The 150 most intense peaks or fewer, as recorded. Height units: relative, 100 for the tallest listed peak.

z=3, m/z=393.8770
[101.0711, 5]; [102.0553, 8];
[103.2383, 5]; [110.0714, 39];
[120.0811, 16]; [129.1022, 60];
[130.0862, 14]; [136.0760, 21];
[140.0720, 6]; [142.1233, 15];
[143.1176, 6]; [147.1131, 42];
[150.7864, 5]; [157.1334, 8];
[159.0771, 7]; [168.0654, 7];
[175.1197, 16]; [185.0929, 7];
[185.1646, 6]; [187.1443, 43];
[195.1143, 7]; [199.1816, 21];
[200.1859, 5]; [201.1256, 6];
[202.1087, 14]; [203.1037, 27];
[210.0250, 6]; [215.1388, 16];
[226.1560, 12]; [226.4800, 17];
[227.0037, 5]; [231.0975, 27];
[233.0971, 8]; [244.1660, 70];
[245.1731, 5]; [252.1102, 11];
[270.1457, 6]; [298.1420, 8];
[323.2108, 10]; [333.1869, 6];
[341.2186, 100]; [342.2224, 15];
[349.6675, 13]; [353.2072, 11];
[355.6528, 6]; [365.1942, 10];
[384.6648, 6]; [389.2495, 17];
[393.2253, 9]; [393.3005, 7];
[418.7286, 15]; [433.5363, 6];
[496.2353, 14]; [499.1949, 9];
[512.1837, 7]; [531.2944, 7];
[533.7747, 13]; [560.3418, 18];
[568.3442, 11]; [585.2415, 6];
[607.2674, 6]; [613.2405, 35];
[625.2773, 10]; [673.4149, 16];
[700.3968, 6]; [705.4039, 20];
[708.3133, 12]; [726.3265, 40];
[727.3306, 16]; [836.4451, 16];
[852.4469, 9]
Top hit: ITEMHNIPPK (very strong, 99%)
Error: -2.2 ppm | Bond coverage: 9 of 9 | Protein match: Nuclear polyadenylated RNA-binding protein 3 (NAB3, P38996) | Observed mass: 1178.609 Da | Stretches of unproven order: none
Peak annotations:
102.0553,Imm-E
110.0714,Imm-H
129.1022,y1-H2O
130.0862,y1-NH3
147.1131,y1
187.1443,a2
195.1143,int PP
203.1037,int TE-CO
215.1388,b2
226.1560,y2-H2O
231.0975,int TE
244.1660,y2
252.1102,int HN
323.2108,y3-H2O
341.2186,y3
342.2224,y3 iso1
353.2072,y6^2
365.1942,int HNI
418.7286,y7^2
496.2353,int MHNI
499.1949,int TEMH
533.7747,y9^2
568.3442,y5
705.4039,y6
708.3133,b6-H2O
726.3265,b6
727.3306,b6 iso1
836.4451,y7

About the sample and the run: This sample is of Saccharomyces cerevisiae origin. The study asks which proteins partner with the F-box protein Dia2 of the SCF-Dia2 ubiquitin ligase in budding yeast, and which partners depend on the Dia2 TPR domain. Protein A-tagged Dia2 or Dia2∆TPR was immunoprecipitated from S-phase cell extracts. Controls were TAP tag alone and TAP-tagged Sld5 of the CMG helicase. The sample: strain: W303 background; material: cell extract immunoprecipitate; time: mid S-phase; extract: IgG immunoprecipitation, gel lane cut into 40 slices. Enzymatic digestion was performed using trypsin. Acquisition was done on Orbitrap Exploris 480.